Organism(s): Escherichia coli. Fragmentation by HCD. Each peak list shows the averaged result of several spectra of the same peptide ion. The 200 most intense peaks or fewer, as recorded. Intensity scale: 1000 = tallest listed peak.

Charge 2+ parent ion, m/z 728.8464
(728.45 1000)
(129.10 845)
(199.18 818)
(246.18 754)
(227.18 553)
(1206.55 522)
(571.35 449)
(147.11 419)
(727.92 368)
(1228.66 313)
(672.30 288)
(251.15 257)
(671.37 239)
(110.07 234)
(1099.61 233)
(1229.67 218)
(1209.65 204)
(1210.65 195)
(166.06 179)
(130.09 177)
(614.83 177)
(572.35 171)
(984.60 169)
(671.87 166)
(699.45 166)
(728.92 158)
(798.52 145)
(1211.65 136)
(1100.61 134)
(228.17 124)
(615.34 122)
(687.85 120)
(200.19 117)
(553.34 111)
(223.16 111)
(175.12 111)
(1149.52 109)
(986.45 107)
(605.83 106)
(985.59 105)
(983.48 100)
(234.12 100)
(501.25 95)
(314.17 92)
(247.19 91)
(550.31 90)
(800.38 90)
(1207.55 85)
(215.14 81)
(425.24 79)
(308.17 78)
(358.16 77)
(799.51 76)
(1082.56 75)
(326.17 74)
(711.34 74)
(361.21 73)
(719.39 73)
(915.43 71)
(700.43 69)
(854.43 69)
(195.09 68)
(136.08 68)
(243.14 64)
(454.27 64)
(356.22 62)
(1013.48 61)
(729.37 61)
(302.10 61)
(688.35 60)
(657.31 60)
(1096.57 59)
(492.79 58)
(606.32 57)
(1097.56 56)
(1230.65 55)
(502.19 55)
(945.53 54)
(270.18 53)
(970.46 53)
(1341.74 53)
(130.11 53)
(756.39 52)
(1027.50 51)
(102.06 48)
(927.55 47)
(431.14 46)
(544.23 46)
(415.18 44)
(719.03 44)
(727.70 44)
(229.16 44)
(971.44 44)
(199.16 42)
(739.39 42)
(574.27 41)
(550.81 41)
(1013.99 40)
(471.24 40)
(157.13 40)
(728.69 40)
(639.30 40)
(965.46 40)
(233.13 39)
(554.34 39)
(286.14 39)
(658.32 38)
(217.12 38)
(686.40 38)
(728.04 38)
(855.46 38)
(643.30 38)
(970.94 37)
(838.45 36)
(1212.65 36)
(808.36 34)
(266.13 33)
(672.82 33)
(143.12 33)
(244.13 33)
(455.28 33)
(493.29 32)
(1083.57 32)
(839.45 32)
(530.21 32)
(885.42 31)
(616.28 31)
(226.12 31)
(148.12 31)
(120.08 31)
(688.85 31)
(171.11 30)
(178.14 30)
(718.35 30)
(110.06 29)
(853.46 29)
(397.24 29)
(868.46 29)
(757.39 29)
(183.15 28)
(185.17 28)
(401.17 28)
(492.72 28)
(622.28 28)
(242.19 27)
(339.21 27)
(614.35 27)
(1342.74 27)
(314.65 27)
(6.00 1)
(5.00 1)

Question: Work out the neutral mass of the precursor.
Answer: Result 1455.678 Da; calc: (m/z − 1.00728) × 2.

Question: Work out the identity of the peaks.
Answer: 1206.55 y10, 672.30 y11^2+, 251.15 b2, 110.07 immonium H, 223.16 a2, 175.12 y1, 1149.52 y9, 986.45 y8, 501.25 y3, 800.38 y6, 1207.55 y10 isotope, 308.17 b3, 711.34 y5-H2O, 915.43 y7, 136.08 immonium Y, 657.31 b6, 471.24 b4, 639.30 b6-H2O, 658.32 b6 isotope, 616.28 y4

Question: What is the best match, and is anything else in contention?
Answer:
#1 IHGYADAIDYYR | 99%

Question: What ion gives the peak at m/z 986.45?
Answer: The peak at m/z 986.45 is assigned to y8, which represents the last 8 residues (ADAIDYYR), charge 1+.